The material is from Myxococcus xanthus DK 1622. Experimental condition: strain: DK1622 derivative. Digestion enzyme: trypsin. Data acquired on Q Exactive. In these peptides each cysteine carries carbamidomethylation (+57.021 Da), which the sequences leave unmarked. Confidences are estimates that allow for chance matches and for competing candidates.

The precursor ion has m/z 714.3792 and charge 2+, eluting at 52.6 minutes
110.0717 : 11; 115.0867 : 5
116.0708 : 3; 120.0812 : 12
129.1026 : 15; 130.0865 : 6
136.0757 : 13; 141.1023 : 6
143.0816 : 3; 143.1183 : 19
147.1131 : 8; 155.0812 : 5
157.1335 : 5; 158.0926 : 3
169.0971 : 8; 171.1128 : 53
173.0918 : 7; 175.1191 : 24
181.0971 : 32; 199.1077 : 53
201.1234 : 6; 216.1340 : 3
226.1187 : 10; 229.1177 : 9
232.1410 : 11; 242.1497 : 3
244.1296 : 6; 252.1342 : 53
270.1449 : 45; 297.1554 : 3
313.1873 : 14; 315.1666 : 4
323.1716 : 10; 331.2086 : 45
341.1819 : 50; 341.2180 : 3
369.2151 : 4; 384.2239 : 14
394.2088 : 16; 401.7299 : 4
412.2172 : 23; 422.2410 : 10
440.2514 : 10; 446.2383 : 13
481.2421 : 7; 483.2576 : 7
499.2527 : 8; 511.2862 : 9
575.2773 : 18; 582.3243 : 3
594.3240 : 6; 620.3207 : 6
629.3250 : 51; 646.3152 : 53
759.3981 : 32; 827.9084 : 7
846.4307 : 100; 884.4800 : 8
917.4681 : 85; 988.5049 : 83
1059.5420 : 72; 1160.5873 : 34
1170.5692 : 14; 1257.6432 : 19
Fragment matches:
mz,ion
175.12,y1 +R
232.14,y2 +G
331.21,y3 +V
446.24,y4 +D
575.28,y5 +E
646.32,y6 +A
759.40,y7 +L
846.43,y8 +S
917.47,y9 +A
988.50,y10 +A
1059.54,y11 +A
1160.59,y12 +T
1257.64,y13 +P
629.33,y13^2
171.11,b2 +VA
369.22,b4 +PT
440.25,b5 +A
511.29,b6 +A
582.32,b7 +A
158.09,y1-17
620.32,y13-18^2
422.24,b5-18
143.12,a2
341.22,a4
115.09,internal-AA-28
141.10,internal-AP-28
143.08,internal-AA
155.08,internal-TA-18
169.10,internal-AP
173.09,internal-TA
181.10,internal-PT-18
199.11,internal-PT
201.12,internal-SL
226.12,internal-TAA-18
244.13,internal-TAA
252.13,internal-APT-18
270.14,internal-APT
315.17,internal-TAAA
341.18,internal-APTA
412.22,internal-PTAAA
499.25,internal-PTAAAS
Peptide: VAPTAAASLAEDVGR [0.99]
Mods: none
Elemental formula: C60H102N18O22
Mass error: +1.6 ppm
Share of listed intensity explained: 85%
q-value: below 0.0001
Source protein: Histidinol dehydrogenase (hisD, Q1D4L9)
Residues: 403-417
Measured neutral mass: 1426.744 Da